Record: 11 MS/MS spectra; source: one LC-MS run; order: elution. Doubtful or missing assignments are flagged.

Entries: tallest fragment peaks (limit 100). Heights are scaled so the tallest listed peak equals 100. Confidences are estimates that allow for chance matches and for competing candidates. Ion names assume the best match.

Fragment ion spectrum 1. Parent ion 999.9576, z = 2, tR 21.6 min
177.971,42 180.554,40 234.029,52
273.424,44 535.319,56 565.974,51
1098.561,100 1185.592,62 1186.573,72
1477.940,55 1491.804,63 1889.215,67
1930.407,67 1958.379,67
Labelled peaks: 1098.561 (y10); 1185.592 (y11 +S)
Call: GSDHSSDKSPSTPEQGVQR
Confidence: 60%

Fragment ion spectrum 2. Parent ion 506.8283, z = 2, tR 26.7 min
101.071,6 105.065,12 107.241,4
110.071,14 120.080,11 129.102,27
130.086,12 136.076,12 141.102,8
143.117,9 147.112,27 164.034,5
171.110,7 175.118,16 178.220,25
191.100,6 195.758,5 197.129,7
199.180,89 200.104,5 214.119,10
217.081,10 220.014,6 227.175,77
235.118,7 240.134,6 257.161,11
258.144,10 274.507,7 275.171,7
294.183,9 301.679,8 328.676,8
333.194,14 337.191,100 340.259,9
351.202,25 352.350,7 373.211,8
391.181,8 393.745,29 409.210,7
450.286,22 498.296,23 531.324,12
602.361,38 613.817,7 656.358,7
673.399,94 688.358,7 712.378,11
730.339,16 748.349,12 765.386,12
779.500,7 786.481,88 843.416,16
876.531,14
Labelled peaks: 147.112 (y1 +K); 275.171 (y2 +Q); 531.324 (y4 +QK); 602.361 (y5 +A); 673.399 (y6 +A); 786.481 (y7 +I); 393.745 (y7^2); 450.286 (y8^2 +L); 227.175 (b2 +LL); 340.259 (b3 +I); 129.102 (y1-18); 130.086 (y1-17); 257.161 (y2-18); 258.144 (y2-17); 199.180 (a2); 200.104 (int(AQ)); 101.071 (imm. Q)
Call: LLIAAQKQK
Confidence: 99%
Precursor error: -2.0 ppm; Cleavages seen: 7 of 8; Order not shown by the fragments: Q6-K7

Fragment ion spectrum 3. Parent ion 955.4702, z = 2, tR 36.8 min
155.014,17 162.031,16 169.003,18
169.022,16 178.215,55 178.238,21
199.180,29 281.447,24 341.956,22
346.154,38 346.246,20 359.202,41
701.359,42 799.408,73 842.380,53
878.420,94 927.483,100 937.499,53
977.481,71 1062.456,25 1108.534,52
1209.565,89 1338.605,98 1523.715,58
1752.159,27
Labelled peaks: 359.202 (y3 +PSR); 878.420 (y8); 977.481 (y9 +V); 1108.534 (y10 +M); 1209.565 (y11 +T); 1338.605 (y12 +E); 1523.715 (y14 +GK); 842.380 (y15^2 +C[Carbamidomethyl]); 701.359 (b6); 199.180 (a2); 346.154 (int(C[Carbamidomethyl]GK))
Call: LLC[Carbamidomethyl]GKETMVTSTTEPSR
Confidence: 99%
Precursor error: -1.4 ppm; Cleavages seen: 8 of 16; From protein: Glucosidase 2 subunit beta (PRKCSH, P14314); Order not shown by the fragments: G4-K5, T10-E14, P15-R17

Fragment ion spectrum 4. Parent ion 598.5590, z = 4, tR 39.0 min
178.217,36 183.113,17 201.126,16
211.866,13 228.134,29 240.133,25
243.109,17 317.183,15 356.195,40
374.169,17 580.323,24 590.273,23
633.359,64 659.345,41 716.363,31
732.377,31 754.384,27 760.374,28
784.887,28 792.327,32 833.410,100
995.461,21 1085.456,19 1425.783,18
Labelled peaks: 633.359 (y5); 317.183 (y5^2); 784.887 (y13^2); 833.410 (y14^2 +P); 228.134 (b2 +LN); 356.195 (b3 +Q); 580.323 (b10-18^2); 243.109 (int(NQ)); 374.169 (int(PEF))
Call: LNQLEKPPEKEEDHAPEFIK
Confidence: 90%
Precursor error: -2.0 ppm; Cleavages seen: 5 of 19; From protein: Actin-associated protein FAM107A (FAM107A, O95990); Order not shown by the fragments: L1-N2, L4-K6, P8-A15, P16-K20

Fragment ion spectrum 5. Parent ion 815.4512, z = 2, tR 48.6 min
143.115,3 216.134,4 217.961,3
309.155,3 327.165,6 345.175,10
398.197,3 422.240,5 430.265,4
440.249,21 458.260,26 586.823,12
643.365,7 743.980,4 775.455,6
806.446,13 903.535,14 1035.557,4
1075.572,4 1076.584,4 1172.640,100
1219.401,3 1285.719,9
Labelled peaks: 775.455 (y7); 903.535 (y8 +K); 1172.640 (y11 +PGD); 586.823 (y11^2); 1285.719 (y12 +L); 643.365 (y12^2); 345.175 (b3 +ESK); 458.260 (b4 +L); 327.165 (b3-18); 440.249 (b4-18); 430.265 (a4); 806.446 (parent-18^2); 216.134 (int(SK))
Call: ESKLPGDKGLVLMSR
Confidence: 90%
Precursor error: -2.5 ppm; Cleavages seen: 4 of 14; From protein: Calnexin (CANX, P27824); Order not shown by the fragments: E1-K3, P5-D7, G9-R15

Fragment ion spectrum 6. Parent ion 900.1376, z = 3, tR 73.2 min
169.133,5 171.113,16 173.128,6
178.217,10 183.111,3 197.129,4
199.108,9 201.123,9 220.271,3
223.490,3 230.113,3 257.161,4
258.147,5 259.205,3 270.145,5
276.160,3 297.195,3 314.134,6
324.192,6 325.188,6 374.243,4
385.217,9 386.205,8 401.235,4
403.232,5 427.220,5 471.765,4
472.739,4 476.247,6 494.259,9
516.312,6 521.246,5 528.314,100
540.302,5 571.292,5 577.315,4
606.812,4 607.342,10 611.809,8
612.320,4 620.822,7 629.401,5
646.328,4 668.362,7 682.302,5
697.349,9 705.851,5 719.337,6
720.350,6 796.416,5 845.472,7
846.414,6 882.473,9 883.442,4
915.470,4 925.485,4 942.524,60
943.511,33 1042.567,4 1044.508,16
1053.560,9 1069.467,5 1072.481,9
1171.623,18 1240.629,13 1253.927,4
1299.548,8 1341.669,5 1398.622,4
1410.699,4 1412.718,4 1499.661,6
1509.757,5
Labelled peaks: 403.232 (y3 +QQK); 516.312 (y4 +L); 629.401 (y5 +L); 845.472 (y7 +SE); 942.524 (y8 +P); 471.765 (y8^2); 1171.623 (y10 +TQ); 199.108 (b2 +TP); 719.337 (b7); 915.470 (b9 +PV); 1044.508 (b10 +E); 571.292 (b11^2 +P); 1240.629 (b12 +V); 620.822 (b12^2); 1341.669 (b13 +T); 257.161 (y2-18); 258.147 (y2-17); 385.217 (y3-18); 386.205 (y3-17); 925.485 (y8-17); 1053.560 (y9-17); 577.315 (y10-18^2); 611.809 (b12-18^2); 1410.699 (b14-18); 705.851 (b14-18^2); 1509.757 (b15-18); 171.113 (a2); 270.145 (int(PTA)); 314.134 (int(PSE)); 427.220 (int(EPVT)); 521.246 (int(PTANH)); 540.302 (int(PSELL)); 668.362 (int(PSELLQ))
Call: TPPTANHPVEPVTSVTQPSELLQQK
Confidence: 99%
Precursor error: -2.4 ppm; Cleavages seen: 13 of 24; From protein: Protein transport protein Sec24B (SEC24B, O95487); Order not shown by the fragments: T1-P2, P3-H7, P8-V9, S14-V15, T16-Q17, S19-E20, Q23-K25

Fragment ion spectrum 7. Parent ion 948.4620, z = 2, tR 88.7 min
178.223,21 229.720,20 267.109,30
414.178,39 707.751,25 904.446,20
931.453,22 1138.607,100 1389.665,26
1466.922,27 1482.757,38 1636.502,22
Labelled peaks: 1138.607 (y11); 1482.757 (y14 +ASW); 267.109 (b2 +EH); 414.178 (b3 +F)
Call: EHFASWPGTPAPILGC[Carbamidomethyl]R
Confidence: 60%

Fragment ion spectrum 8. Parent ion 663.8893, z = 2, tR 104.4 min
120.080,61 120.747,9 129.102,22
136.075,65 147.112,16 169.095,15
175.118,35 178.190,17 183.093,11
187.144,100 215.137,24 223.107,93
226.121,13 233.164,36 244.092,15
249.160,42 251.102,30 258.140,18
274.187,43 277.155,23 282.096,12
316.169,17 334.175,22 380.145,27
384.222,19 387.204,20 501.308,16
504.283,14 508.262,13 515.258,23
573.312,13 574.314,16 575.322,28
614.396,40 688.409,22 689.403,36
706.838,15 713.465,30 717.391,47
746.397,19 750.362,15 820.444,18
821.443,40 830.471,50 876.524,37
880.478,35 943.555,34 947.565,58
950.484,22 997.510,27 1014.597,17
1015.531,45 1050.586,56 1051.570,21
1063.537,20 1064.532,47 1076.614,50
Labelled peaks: 175.118 (y1 +R); 274.187 (y2 +V); 717.391 (y7); 830.471 (y8 +L); 943.555 (y9 +L); 1014.597 (y10 +A); 384.222 (b4)
Call: LAQALLSAVADVR
Confidence: 90%
Precursor error: -2.0 ppm; Cleavages seen: 6 of 12; From protein: GPI alpha-1,2-mannosyltransferase 3 (PIGB, Q92521); Order not shown by the fragments: L1-Q3, S7-D11

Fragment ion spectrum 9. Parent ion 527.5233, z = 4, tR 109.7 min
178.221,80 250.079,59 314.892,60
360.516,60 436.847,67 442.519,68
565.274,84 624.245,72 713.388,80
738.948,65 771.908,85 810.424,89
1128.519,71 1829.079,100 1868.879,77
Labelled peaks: 771.908 (y12^2); 565.274 (b5)
Call: HGLEQYLSRFEEAMKLR
Confidence: 60%

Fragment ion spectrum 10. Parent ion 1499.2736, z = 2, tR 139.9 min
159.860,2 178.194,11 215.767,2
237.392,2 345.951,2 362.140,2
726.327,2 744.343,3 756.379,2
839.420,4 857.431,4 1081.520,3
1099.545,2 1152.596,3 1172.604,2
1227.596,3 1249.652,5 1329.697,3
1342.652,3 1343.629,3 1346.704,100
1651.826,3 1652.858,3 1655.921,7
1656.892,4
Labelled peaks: 1152.596 (y11); 1249.652 (y12 +P); 1346.704 (y13 +P); 1655.921 (y16 +PLV); 744.343 (b7); 857.431 (b8 +L); 1099.545 (b10 +LE); 1227.596 (b11 +Q); 1342.652 (b12 +D); 1651.826 (b15 +PLV); 1329.697 (y13-17); 726.327 (b7-18); 839.420 (b8-18); 1081.520 (b10-18)
Call: TLDGELDLLEQDPLVPPPPSQAPLSAER
Confidence: 90%
Precursor error: -0.5 ppm; Cleavages seen: 8 of 27; From protein: Striatin-interacting protein 2 (STRIP2, Q9ULQ0); Order not shown by the fragments: T1-D7, L9-E10, P13-V15, P18-R28

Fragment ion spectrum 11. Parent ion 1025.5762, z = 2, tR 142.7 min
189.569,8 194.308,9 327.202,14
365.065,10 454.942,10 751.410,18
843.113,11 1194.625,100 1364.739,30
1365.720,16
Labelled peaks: 751.410 (y7); 1194.625 (y11); 1364.739 (y13 +GI); 327.202 (b3 +LVN)
Call: LVNVFLGIPFAQPPLGPDR
Confidence: 60%

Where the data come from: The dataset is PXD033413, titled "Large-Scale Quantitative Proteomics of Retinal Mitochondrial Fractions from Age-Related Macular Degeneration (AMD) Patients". Material from Homo sapiens was analysed. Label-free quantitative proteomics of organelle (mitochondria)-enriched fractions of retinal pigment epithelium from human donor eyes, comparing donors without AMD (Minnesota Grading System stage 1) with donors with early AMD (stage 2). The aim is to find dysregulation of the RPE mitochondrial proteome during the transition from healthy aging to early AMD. The sample: material: retinal pigment epithelium, organelle-enriched fraction; clinical group: no AMD (Minnesota Grading System stage 1). Digestion: trypsin. Acquisition instrument: Orbitrap Fusion Lumos.